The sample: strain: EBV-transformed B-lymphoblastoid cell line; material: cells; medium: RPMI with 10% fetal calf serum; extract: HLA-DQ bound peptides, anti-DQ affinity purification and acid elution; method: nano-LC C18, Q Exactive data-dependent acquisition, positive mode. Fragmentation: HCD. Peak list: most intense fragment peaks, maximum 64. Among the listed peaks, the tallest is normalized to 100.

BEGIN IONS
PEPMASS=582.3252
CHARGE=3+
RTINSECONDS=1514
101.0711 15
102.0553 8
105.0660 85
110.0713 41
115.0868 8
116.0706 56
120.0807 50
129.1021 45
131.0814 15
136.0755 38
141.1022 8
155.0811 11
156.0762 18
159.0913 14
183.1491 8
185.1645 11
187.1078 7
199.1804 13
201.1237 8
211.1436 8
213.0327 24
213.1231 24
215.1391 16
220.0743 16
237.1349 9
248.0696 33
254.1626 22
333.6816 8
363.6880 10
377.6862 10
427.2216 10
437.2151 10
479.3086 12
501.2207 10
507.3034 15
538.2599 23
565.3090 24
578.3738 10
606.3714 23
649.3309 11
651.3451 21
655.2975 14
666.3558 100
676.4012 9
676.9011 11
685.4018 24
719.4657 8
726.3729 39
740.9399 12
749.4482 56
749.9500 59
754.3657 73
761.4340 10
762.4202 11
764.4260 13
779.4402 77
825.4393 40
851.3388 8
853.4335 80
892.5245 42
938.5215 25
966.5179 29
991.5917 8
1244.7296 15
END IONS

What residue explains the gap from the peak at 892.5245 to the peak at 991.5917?
The observed gap, 99.0672, agrees with the residue mass of valine (V), 99.0684.

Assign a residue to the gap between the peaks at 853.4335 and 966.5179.
Spacing 113.0844 -> leucine or isoleucine (L/I), residue mass 113.0841.

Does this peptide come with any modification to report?
Yes. Mods: carbamidomethylation on C2.

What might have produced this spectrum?
SC[+57.0215]PRPGVVLLTFRDK
Assignment confidence: very high, 99%

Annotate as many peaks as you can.
- imm(F), 120.0807
- y1-H2O, 129.1021
- int. PG, 155.0811
- int. LT, 215.1391
- a2, 220.0743
- b2, 248.0696
- int. PR, 254.1626
- y5++, 333.6816
- b7++, 377.6862
- b8++, 427.2216
- b4, 501.2207
- int. PRPGV, 507.3034
- y4, 565.3090
- int. PRPGVV, 606.3714
- y5-NH3, 649.3309
- b6, 655.2975
- y5, 666.3558
- a7, 726.3729
- y13-NH3++, 740.9399
- y13++, 749.4482
- y13++ isotope, 749.9500
- b7, 754.3657
- y6-H2O, 761.4340
- y6-NH3, 762.4202
- y6, 779.4402
- a8, 825.4393
- b8, 853.4335
- y7, 892.5245
- a9, 938.5215
- b9, 966.5179
- y8, 991.5917
- y11, 1244.7296

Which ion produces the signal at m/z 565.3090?
Assignment for m/z 565.3090: y4, i.e. the last 4 residues (FRDK), charge 1+.

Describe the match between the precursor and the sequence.
We calculate m/z 582.3224, so the error is +4.8 ppm.

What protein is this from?
C-C motif chemokine 22 (CCL22, O00626), residues 59 to 73.